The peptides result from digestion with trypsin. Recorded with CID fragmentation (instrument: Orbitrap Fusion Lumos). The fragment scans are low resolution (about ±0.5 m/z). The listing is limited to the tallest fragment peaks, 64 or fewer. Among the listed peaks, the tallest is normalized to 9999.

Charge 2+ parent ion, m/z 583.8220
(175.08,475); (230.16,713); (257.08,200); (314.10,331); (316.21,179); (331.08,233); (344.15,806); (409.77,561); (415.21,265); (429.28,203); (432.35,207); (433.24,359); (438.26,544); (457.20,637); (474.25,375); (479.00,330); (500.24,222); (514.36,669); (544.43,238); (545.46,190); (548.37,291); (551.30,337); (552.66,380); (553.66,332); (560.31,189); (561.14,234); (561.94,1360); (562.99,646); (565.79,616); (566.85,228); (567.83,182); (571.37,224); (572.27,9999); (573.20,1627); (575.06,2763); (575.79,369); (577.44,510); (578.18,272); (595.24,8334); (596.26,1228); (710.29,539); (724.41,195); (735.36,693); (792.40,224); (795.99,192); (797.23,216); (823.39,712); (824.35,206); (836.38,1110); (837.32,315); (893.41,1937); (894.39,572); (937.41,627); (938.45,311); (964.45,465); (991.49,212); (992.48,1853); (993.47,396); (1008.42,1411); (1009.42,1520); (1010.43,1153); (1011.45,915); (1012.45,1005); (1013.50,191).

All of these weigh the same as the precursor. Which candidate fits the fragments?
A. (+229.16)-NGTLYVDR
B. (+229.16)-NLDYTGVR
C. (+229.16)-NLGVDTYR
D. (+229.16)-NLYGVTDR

B ((+229.16)-NLDYTGVR).

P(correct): 99%
Matched peaks: 175.08 [y1], 331.08 [y3], 432.35 [y4], 595.24 [y5], 710.29 [y6], 823.39 [y7], 344.15 [b1], 457.20 [b2], 572.27 [b3], 735.36 [b4], 836.38 [b5], 893.41 [b6], 992.48 [b7], 257.08 [y2-NH3], 314.10 [y3-NH3], 415.21 [y4-NH3], 578.18 [y5-NH3], 316.21 [a1], 429.28 [a2], 964.45 [a7], 575.06 [prec-H2O++], 573.20 [b3 isotope], 596.26 [y5 isotope], 824.35 [y7 isotope], 837.32 [b5 isotope], 894.39 [b6 isotope], 993.47 [b7 isotope]